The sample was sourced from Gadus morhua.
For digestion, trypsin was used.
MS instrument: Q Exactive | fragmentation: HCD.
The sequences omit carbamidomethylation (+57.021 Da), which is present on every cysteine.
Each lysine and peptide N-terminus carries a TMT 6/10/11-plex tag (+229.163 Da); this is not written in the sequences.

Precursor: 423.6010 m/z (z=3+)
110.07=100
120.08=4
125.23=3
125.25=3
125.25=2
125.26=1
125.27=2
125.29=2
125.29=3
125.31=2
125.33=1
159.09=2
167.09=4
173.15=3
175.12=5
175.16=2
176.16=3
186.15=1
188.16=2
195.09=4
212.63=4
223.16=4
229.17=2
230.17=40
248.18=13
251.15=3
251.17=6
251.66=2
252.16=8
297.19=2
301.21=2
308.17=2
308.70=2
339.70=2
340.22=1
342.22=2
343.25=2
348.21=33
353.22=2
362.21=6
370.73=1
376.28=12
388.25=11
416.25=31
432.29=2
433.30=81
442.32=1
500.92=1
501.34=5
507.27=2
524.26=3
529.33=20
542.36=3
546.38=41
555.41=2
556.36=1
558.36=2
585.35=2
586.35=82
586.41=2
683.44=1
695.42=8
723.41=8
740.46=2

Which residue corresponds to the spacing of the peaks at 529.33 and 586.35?
The residue matching the gap of 57.02 is glycine (G), residue mass 57.02.

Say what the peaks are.
* 376.28 = y1
* 433.30 = y2
* 546.38 = y3
* 683.44 = y4
* 342.22 = y4++
* 740.46 = y5
* 370.73 = y5++
* 416.25 = b1
* 529.33 = b2
* 586.35 = b3
* 723.41 = b4
* 362.21 = b4++
* 388.25 = a1
* 501.34 = a2
* 558.36 = a3
* 695.42 = a4
* 167.09 = GH-CO internal
* 195.09 = GH internal
* 223.16 = HL-CO internal
* 251.15 = HL internal
* 308.17 = IGH internal
* 110.07 = immonium H
* 159.09 = immonium W
* 230.17 = cleaved tag

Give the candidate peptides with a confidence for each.
WIGHLGK (prob. 0.99)

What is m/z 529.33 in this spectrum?
The peak at m/z 529.33 is b2: the first 2 residues (WI), charge 1+.

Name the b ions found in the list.
b1, b2, b3 and b4.

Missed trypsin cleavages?
None.